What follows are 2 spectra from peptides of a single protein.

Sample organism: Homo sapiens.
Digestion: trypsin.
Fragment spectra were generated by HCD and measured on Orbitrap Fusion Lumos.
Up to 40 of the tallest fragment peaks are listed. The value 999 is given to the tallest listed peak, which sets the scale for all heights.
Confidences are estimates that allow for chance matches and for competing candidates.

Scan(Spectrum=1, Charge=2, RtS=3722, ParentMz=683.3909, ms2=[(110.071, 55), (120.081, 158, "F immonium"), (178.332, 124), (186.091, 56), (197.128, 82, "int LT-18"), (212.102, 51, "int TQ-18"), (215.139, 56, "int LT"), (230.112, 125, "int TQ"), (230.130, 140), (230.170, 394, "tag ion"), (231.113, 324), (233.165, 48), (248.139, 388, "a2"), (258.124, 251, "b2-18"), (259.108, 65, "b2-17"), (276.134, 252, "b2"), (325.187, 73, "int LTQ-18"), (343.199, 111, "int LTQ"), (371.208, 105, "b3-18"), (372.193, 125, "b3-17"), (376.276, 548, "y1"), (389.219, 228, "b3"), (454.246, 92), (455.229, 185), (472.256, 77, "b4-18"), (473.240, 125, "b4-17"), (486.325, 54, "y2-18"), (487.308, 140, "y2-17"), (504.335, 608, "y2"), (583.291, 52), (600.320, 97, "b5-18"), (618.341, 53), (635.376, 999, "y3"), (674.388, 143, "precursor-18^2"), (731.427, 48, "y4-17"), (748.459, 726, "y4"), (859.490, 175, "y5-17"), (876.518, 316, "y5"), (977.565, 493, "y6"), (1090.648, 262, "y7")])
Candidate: QFLTQLMQK(tmt)
Confidence: 0.99

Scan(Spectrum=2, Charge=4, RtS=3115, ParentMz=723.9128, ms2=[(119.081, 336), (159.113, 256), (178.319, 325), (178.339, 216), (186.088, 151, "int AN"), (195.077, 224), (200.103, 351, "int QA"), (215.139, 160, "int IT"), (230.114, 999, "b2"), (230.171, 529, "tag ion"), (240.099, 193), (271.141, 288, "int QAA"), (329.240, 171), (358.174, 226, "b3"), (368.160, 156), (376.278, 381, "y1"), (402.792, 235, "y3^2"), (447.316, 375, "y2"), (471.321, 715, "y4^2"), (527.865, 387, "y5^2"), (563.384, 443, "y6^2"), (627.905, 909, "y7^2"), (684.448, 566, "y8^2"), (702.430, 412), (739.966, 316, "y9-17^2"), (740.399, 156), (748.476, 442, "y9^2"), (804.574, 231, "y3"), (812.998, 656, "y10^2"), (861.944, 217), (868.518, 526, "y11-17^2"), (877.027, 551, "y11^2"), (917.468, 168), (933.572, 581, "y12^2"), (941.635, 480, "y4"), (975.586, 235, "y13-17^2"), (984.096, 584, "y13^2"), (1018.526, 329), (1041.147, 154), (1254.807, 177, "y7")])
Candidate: TQQAAQANITLQEQIEAIHK(tmt)AK(tmt)
Confidence: 0.99

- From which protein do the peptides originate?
  Splicing factor 3A subunit 1 (SF3A1, Q15459).

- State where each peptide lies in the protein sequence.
  QFLTQLMQK (180-188), TQQAAQANITLQEQIEAIHKAK (512-533).

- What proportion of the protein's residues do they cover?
  Together they cover 31 out of 793 residues (4%).